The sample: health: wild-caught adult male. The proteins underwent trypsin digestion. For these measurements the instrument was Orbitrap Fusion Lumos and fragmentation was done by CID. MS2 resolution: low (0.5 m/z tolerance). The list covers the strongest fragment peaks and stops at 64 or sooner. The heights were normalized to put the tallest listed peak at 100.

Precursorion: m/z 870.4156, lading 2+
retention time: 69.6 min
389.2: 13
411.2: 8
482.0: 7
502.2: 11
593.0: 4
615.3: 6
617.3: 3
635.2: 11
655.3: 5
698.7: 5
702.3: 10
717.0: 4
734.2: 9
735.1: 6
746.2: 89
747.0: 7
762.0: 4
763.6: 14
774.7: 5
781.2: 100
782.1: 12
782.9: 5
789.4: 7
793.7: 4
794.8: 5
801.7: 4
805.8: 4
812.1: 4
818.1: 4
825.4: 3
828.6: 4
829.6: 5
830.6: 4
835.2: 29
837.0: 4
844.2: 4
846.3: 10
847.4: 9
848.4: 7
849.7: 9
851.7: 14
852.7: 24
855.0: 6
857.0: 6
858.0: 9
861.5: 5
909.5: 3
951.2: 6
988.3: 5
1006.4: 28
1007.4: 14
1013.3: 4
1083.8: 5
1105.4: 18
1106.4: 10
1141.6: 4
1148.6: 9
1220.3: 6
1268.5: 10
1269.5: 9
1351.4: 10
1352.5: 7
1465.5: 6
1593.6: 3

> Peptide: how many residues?
16 amino acid residues.

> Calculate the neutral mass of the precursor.
Result 1738.817 Da; calc: (m/z − 1.00728) × 2.

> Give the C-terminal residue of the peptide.
Residue: lysine (K).

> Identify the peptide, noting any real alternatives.
DVDGAYIC(cam)GSSILNQK (very strong)

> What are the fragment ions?
389.2  y3
502.2  y4
615.3  y5
702.3  y6
734.2  b7
735.1  b7 iso1
763.6  y14 2+
789.4  y7
846.3  y8
861.5  p-H2O 2+
951.2  b9
988.3  y9-H2O
1006.4  y9
1007.4  y9 iso1
1220.3  b12-H2O
1351.4  b13
1352.5  b13 iso1
1465.5  b14
1593.6  b15

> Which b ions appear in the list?
b7, b9, b13, b14 and b15.